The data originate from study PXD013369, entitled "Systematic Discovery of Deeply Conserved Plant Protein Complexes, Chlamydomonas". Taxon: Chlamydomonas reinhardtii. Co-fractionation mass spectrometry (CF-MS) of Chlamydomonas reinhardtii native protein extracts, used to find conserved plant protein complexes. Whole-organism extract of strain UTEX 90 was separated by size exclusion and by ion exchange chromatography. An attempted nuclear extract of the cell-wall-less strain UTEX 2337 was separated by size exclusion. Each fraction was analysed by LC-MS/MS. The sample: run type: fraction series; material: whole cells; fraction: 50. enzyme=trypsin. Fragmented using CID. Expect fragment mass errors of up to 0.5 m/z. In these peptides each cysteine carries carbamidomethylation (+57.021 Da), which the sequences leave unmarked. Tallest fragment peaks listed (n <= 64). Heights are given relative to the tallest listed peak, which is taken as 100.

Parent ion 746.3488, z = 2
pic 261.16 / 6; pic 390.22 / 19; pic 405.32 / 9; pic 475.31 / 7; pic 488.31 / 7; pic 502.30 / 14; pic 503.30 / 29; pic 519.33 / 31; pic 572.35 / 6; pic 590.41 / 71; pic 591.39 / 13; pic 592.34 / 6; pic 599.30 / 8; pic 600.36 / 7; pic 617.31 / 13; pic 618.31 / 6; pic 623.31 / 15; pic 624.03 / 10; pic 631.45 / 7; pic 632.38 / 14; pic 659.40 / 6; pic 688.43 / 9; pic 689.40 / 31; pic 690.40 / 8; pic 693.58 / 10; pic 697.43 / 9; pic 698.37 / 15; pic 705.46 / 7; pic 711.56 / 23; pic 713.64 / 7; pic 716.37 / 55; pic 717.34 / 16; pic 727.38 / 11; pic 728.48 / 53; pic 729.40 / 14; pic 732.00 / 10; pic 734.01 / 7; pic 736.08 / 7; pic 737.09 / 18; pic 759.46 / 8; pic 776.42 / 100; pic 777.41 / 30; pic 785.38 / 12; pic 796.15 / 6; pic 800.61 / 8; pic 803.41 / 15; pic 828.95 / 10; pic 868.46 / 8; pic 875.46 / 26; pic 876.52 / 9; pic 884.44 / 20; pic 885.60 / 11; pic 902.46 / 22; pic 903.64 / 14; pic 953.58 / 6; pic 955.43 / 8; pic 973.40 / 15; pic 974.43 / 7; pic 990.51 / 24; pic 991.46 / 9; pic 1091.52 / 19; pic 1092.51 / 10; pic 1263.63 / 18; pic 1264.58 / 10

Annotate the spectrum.
405.32 is y3; 519.33 is y4; 590.41 is y5; 689.40 is y6; 776.42 is y7; 875.46 is y8; 990.51 is y9; 1091.52 is y10; 1263.63 is y12; 632.38 is y12²⁺; 502.30 is b5; 617.31 is b6; 716.37 is b7; 803.41 is b8; 902.46 is b9; 973.40 is b10; 572.35 is y5-H2O; 759.46 is y7-NH3; 599.30 is b6-H2O; 698.37 is b7-H2O; 785.38 is b8-H2O; 884.44 is b9-H2O; 955.43 is b10-H2O; 591.39 is y5 isotope; 618.31 is b6 isotope; 690.40 is y6 isotope; 717.34 is b7 isotope; 777.41 is y7 isotope; 876.52 is y8 isotope; 885.60 is b9-H2O isotope; 903.64 is b9 isotope; 974.43 is b10 isotope; 991.46 is y9 isotope; 1092.51 is y10 isotope; 1264.58 is y12 isotope

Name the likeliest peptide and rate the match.
DIGDTDVSVANTER 99%

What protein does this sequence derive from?
OCRE domain-containing protein (CHLRE_04g221350v5, A0A2K3DUA0), residues 92 to 105.

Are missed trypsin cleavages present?
Zero missed sites.

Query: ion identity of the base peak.
The ion y7 accounts for m/z 776.42: the last 7 residues (SVANTER), charge 1+.